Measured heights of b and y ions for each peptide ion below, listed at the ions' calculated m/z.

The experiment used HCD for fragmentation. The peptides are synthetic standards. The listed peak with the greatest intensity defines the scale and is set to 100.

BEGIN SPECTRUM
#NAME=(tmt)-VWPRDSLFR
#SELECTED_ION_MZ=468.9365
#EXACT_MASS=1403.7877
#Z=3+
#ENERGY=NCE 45
Peak m/z | Abundance [%] | label
175.119 | 85 | y1
322.187 | 17 | y2
329.239 | 100 | b1
384.740 | 7 | b4²⁺
397.219 | 1 | y6²⁺
435.271 | 10 | y3
442.253 | 23 | b5²⁺
445.746 | 9 | y7²⁺
485.769 | 14 | b6²⁺
515.318 | 48 | b2
522.303 | 49 | y4
538.785 | 5 | y8²⁺
542.311 | 4 | b7²⁺
612.371 | 1 | b3
637.330 | 27 | y5
883.499 | 1 | b5
890.484 | 1 | y7
970.531 | 1 | b6
END SPECTRUM

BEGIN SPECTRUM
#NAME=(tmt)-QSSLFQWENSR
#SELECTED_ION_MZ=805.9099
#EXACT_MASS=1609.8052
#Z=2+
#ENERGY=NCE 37
Peak m/z | Abundance [%] | label
175.119 | 49 | y1
262.151 | 17 | y2
358.229 | 76 | b1
376.194 | 59 | y3
445.261 | 33 | b2
505.237 | 16 | y4
532.293 | 65 | b3
645.377 | 100 | b4
691.316 | 29 | y5
792.445 | 76 | b5
819.374 | 20 | y6
920.504 | 94 | b6
966.443 | 30 | y7
1079.527 | 19 | y8
1106.583 | 16 | b7
1166.559 | 24 | y9
1235.626 | 18 | b8
1253.591 | 69 | y10
1349.669 | 4 | b9
END SPECTRUM

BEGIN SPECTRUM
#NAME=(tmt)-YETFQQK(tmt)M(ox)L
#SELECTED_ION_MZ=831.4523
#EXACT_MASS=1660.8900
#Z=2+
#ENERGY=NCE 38
Peak m/z | Abundance [%] | label
279.137 | 2 | y2
393.234 | 83 | b1
522.276 | 100 | b2
623.324 | 63 | b3
636.395 | 8 | y3
692.387 | 87 | b7²⁺
765.905 | 7 | b8²⁺
770.392 | 45 | b4
892.512 | 4 | y5
898.451 | 53 | b5
1026.509 | 41 | b6
1039.581 | 3 | y6
1140.628 | 5 | y7
1269.671 | 4 | y8
END SPECTRUM

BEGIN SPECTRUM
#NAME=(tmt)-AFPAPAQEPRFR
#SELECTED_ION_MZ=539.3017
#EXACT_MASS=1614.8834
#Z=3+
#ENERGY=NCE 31
Peak m/z | Abundance [%] | label
175.119 | 16 | y1
288.174 | 100 | y4²⁺
301.207 | 19 | b1
322.187 | 4 | y2
352.696 | 2 | y5²⁺
416.725 | 4 | y6²⁺
448.276 | 55 | b2
500.770 | 29 | y8²⁺
536.288 | 3 | y9²⁺
545.328 | 3 | b3
575.341 | 17 | y4
584.815 | 42 | y10²⁺
616.366 | 87 | b4
647.859 | 8 | b10²⁺
658.349 | 23 | y11²⁺
704.384 | 4 | y5
721.393 | 11 | b11²⁺
784.456 | 12 | b6
832.442 | 5 | y6
903.480 | 4 | y7
912.514 | 5 | b7
1000.532 | 9 | y8
1041.557 | 23 | b8
1071.569 | 2 | y9
1168.622 | 3 | y10
END SPECTRUM

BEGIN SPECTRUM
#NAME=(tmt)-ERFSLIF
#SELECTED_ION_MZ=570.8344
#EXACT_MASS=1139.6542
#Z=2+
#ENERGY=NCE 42
Peak m/z | Abundance [%] | label
166.086 | 40 | y1
279.170 | 17 | y2
359.213 | 13 | b1
375.211 | 100 | b4²⁺
431.753 | 57 | b5²⁺
488.295 | 23 | b6²⁺
515.314 | 6 | b2
662.382 | 9 | b3
749.414 | 24 | b4
782.456 | 9 | y6
862.498 | 39 | b5
975.582 | 4 | b6
END SPECTRUM

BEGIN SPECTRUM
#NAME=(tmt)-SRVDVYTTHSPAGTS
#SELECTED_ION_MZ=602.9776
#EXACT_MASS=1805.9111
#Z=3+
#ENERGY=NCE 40
Peak m/z | Abundance [%] | label
106.050 | 6 | y1
207.098 | 10 | y2
237.155 | 8 | b2²⁺
264.119 | 2 | y3
335.156 | 2 | y4
344.203 | 92 | b4²⁺
393.737 | 6 | b5²⁺
432.209 | 31 | y5
473.303 | 3 | b2
475.269 | 12 | b6²⁺
519.241 | 5 | y6
525.793 | 26 | b7²⁺
576.317 | 100 | b8²⁺
644.846 | 34 | b9²⁺
687.399 | 16 | b4
688.362 | 33 | b10²⁺
736.888 | 3 | b11²⁺
772.407 | 3 | b12²⁺
786.467 | 5 | b5
949.530 | 5 | b6
1050.578 | 7 | b7
1151.626 | 19 | b8
END SPECTRUM

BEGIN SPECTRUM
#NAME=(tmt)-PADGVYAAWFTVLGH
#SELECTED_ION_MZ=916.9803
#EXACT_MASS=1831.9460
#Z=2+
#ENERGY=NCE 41
Peak m/z | Abundance [%] | label
156.077 | 100 | y1
213.098 | 65 | y2
326.182 | 18 | y3
398.260 | 9 | b2
425.251 | 3 | y4
513.287 | 55 | b3
526.298 | 2 | y5
570.308 | 22 | b4
669.377 | 58 | b5
832.440 | 48 | b6
903.477 | 57 | b7
974.514 | 85 | b8
1160.594 | 10 | b9
1307.662 | 4 | b10
1408.710 | 2 | b11
END SPECTRUM

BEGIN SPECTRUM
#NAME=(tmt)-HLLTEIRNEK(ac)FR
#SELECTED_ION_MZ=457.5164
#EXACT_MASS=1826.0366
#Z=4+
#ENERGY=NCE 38
Peak m/z | Abundance [%] | label
175.119 | 13 | y1
184.118 | 10 | b1²⁺
240.660 | 3 | b2²⁺
297.202 | 1 | b3²⁺
322.187 | 4 | y2
367.229 | 100 | b1
446.243 | 3 | y6²⁺
480.313 | 40 | b2
492.293 | 7 | y3
502.785 | 41 | y7²⁺
567.307 | 14 | y8²⁺
593.397 | 2 | b3
617.831 | 61 | y9²⁺
621.336 | 3 | y4
674.373 | 23 | y10²⁺
730.915 | 3 | y11²⁺
735.378 | 8 | y5
END SPECTRUM

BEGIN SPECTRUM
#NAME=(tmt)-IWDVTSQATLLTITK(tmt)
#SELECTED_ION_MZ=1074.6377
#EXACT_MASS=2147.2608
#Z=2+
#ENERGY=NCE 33
Peak m/z | Abundance [%] | label
343.254 | 64 | b1
376.276 | 44 | y1
477.323 | 54 | y2
529.334 | 20 | b2
590.407 | 26 | y3
644.361 | 100 | b3
691.455 | 44 | y4
743.429 | 43 | b4
804.539 | 29 | y5
844.477 | 23 | b5
903.514 | 3 | y14²⁺
917.623 | 19 | y6
931.509 | 15 | b6
1018.671 | 24 | y7
1059.567 | 17 | b7
1089.708 | 19 | y8
1130.604 | 19 | b8
1217.767 | 9 | y9
1231.652 | 12 | b9
1304.799 | 14 | y10
1344.736 | 9 | b10
1405.846 | 17 | y11
1457.820 | 10 | b11
1504.915 | 15 | y12
1558.868 | 4 | b12
1619.942 | 5 | y13
1806.021 | 7 | y14
END SPECTRUM